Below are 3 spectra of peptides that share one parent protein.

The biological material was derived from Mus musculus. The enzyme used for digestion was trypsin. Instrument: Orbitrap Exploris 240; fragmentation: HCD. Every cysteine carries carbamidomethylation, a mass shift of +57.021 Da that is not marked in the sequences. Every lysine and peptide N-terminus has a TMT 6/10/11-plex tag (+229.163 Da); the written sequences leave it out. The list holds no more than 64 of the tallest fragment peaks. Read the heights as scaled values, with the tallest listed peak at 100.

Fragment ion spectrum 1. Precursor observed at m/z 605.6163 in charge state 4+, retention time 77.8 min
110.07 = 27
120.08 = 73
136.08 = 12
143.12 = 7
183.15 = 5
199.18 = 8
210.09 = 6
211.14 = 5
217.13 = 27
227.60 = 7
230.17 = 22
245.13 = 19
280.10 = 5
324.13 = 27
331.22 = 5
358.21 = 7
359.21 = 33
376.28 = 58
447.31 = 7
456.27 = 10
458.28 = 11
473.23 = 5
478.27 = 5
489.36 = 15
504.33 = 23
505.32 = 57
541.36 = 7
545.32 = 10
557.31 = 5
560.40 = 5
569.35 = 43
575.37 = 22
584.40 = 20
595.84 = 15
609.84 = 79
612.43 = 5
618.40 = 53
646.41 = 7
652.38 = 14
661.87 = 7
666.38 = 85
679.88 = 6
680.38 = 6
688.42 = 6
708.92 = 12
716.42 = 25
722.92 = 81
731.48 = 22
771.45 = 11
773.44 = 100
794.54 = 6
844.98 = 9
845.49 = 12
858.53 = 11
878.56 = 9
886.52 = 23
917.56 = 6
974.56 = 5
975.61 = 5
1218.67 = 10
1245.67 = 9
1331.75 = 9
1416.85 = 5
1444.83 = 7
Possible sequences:
* FSARPSTIELIPFIIEK | high, 99%
Peak labels:
F immonium 120.08
internal IP-28 183.15
internal IP 211.14
internal PF-28 217.13
cleaved tag 230.17
internal PF 245.13
internal IPF 358.21
y1 376.28
y2 505.32
b8^2 545.32
b9^2 609.84
y3 618.40
b10^2 666.38
b11^2 722.92
y4 731.48
b12^2 771.45
b13^2 844.98
b13^2 iso1 845.49
y5 878.56
y6 975.61
b9 1218.67
b10 1331.75
a11 1416.85
b11 1444.83

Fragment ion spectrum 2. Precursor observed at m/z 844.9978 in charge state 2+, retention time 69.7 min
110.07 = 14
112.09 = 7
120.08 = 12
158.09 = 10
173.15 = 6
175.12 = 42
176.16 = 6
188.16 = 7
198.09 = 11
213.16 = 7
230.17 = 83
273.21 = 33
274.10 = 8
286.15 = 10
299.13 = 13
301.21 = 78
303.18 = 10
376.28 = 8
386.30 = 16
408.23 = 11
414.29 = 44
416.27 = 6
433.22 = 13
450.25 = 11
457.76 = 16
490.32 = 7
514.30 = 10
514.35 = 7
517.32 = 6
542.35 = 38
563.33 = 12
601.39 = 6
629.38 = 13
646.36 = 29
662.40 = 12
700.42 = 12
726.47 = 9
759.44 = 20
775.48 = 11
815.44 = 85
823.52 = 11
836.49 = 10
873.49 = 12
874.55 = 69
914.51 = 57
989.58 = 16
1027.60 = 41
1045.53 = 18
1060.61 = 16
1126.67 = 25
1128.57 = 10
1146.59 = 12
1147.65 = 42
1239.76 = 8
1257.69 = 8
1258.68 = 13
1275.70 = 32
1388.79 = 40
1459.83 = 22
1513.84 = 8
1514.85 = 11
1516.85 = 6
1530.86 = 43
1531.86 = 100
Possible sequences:
* ALQSADVIVLFGAR | high, 99%
Peak labels:
R-17 immonium 112.09
F immonium 120.08
y1-17 158.09
y1 175.12
internal VI 213.16
cleaved tag 230.17
a1 273.21
internal SAD 274.10
y3-17 286.15
b1 301.21
y3 303.18
a2 386.30
b2 414.29
y4-17 433.22
y4 450.25
a3 514.35
b3 542.35
y5 563.33
a4 601.39
b4 629.38
y6 662.40
b5 700.42
y7 775.48
b6 815.44
p-17^2 836.49
y8 874.55
b7 914.51
y9 989.58
b8 1027.60
y10 1060.61
b9 1126.67
y11 1147.65
b10 1239.76
y12-18 1257.69
y12-17 1258.68
y12 1275.70
y13 1388.79

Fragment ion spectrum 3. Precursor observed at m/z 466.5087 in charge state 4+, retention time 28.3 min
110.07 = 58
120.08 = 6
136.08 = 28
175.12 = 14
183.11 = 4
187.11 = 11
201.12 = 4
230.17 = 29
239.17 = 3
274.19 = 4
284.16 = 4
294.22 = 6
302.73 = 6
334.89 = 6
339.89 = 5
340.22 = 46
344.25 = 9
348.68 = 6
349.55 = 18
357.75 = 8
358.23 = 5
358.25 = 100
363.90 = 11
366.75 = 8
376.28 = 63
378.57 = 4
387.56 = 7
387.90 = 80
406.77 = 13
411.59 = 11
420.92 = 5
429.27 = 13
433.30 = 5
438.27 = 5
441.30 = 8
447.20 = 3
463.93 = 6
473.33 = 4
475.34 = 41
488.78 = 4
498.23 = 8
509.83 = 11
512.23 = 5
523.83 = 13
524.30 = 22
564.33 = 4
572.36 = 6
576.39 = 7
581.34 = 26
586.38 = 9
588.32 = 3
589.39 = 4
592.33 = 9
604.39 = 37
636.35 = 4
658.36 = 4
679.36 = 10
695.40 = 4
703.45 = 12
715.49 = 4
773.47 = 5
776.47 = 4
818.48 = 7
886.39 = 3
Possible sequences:
* GAAYSHAEDSIRK | high, 99%
Peak labels:
H immonium 110.07
Y immonium 136.08
cleaved tag 230.17
y4-18^2 357.75
b2 358.23
y4^2 366.75
y1 376.28
b3 429.27
y6^2 488.78
y7^2 524.30
a4 564.33
b4 592.33
y9^2 636.35
b5 679.36

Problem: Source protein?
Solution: 2-hydroxyacyl-CoA lyase 1 (Hacl1, Q9QXE0).

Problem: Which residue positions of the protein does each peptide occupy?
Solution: FSARPSTIELIPFIIEK (140-156), GAAYSHAEDSIRK (226-238), ALQSADVIVLFGAR (272-285).

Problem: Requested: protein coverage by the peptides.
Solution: 8% of the protein: 44 of 581 residues.